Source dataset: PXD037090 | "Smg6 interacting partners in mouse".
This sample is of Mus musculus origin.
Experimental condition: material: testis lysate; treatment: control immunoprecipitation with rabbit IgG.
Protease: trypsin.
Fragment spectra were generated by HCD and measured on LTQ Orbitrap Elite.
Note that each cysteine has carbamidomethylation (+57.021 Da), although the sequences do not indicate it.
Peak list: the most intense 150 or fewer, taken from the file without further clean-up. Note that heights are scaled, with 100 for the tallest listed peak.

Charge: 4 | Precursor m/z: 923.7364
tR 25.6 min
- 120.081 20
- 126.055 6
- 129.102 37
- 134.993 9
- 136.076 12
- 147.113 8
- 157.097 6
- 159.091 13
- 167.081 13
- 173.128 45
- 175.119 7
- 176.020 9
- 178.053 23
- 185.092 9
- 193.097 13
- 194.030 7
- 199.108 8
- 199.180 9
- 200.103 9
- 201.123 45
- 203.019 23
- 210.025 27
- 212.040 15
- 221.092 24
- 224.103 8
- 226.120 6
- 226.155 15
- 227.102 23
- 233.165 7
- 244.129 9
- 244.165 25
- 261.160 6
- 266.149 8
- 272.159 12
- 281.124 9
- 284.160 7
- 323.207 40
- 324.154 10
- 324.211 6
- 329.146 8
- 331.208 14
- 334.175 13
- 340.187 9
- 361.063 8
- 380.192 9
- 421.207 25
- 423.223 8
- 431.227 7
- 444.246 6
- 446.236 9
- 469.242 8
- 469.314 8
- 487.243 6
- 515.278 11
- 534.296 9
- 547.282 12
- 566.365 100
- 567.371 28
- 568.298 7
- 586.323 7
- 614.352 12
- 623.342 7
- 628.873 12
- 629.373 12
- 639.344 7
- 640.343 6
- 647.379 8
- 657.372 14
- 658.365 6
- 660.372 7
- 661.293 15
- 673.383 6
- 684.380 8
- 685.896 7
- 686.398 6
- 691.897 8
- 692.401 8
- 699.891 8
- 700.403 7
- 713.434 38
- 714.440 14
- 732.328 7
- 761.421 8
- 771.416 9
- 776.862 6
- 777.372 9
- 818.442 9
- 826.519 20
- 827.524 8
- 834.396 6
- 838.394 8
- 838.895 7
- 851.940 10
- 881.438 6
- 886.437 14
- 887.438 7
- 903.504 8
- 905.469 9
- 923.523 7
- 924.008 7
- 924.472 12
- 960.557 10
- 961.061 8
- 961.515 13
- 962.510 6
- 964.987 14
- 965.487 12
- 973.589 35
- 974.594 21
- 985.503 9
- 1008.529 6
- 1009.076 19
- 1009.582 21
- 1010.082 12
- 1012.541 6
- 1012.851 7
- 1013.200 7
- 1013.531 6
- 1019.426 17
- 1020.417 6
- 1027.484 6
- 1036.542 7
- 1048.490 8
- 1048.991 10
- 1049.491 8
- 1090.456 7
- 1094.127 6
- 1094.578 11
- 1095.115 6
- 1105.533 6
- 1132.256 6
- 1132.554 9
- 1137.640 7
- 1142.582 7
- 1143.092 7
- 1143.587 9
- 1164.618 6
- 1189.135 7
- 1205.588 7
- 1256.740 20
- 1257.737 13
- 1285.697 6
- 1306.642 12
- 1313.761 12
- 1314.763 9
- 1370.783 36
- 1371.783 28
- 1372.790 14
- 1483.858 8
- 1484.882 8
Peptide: no reliable match
Measured neutral mass: 3690.916 Da